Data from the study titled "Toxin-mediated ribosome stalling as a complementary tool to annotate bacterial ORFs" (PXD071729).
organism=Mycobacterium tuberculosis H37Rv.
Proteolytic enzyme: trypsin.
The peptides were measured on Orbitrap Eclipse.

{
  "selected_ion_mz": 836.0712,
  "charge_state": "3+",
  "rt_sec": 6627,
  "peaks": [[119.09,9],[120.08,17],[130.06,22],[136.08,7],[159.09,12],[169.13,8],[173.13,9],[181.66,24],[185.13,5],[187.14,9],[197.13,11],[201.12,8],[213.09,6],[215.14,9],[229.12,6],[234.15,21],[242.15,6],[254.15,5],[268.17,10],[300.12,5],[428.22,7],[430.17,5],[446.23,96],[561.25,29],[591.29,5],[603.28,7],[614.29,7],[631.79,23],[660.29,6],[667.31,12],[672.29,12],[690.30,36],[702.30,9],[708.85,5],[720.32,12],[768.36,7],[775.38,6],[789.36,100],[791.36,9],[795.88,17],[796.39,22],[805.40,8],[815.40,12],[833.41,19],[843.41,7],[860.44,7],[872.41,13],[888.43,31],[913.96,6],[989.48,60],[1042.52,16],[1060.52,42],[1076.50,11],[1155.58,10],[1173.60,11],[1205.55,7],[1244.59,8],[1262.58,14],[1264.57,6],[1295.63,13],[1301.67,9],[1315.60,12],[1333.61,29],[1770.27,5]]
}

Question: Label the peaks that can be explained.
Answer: y2 +SK (234.15); y4 +PD (446.23); y5 +D (561.25); y6 +E (690.30); y7 +V (789.36); y8 +V (888.43); y9 +T (989.48); y10 +A (1060.52); y11 +L (1173.60); y13 +GA (1301.67); b2 +LT (215.14); b7 (720.32); b8 +I (833.41); b10 +GW (1076.50); b11 +E (1205.55); b12 +G (1262.58); b13 +A (1333.61); y4-H2O (428.22); y6-H2O (672.29); y11-H2O (1155.58); b2-H2O (197.13); b7-H2O (702.30); b8-H2O (815.40); b9-H2O (872.41); b13-H2O (1315.60); a2 (187.14); int TV-CO (173.13); int AL (185.13); int TV (201.12); int DP (213.09); int DI (229.12); int GAL (242.15); int PDS (300.12); int GWEG (430.17); imm(F) (120.08); imm(W) (159.09)

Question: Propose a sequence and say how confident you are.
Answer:
* LTFGGEDIGWEGALATVVEDPDSK	0.99